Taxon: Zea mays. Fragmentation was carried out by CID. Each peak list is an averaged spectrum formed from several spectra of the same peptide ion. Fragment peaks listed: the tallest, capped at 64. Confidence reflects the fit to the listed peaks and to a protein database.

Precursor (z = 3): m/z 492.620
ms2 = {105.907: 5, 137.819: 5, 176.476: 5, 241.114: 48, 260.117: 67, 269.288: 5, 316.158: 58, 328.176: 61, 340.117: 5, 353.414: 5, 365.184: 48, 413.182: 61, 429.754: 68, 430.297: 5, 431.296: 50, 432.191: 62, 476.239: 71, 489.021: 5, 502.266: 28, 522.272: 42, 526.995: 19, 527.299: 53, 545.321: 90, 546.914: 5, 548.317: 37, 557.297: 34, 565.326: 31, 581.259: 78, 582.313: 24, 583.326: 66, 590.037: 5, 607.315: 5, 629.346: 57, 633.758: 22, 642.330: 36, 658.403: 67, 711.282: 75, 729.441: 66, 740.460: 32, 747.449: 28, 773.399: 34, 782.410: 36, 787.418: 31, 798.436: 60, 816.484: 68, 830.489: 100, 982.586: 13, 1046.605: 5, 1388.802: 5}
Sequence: SLQFVATAIDVALK
P(correct): 0.99
Modified residues: none | Chemical formula: C68H114N16O20 | Explained intensity: 26% | Order not fixed by the main ion series: L2-F4, V5-A6, V11-K14
Fragment matches:
430.30: y4
545.32: y5
658.40: y6
729.44: y7
830.49: y8
1388.80: y13
476.24: b4
982.59: y10-H2O
565.33: y11-H2O^2
557.30: b5-H2O